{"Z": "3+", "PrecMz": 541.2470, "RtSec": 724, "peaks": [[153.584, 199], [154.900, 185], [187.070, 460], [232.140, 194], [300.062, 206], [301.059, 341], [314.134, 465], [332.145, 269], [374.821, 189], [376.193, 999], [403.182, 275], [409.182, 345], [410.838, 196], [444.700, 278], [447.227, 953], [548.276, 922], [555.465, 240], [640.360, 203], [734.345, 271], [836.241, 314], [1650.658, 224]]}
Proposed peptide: GHHALGEDAGETAGSGR
Estimated confidence: 99%
Mods: none | Elemental formula: C64H100N24O26 | Precursor error: -3.0 ppm | Organism: Nitrospira moscoviensis | Neutral mass: 1620.719 Da | Residues the ladder does not order: G1-H3, L5-D8, G10-E11, G14-S15, G16-R17
Ion assignments:
int. GE 187.07
y2 232.14
b3-H2O 314.13
b3 332.15
y4 376.19
b4 403.18
b8 2+ 409.18
b9 2+ 444.70
y5 447.23
y6 548.28
y8 734.35

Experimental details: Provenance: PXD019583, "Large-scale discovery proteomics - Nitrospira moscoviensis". The sample derives from Nitrospira moscoviensis. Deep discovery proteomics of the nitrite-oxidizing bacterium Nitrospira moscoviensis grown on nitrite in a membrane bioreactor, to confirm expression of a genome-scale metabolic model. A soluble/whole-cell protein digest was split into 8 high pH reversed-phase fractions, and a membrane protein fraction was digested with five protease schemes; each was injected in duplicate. The proteins underwent trypsin digestion. Data were collected on Q Exactive.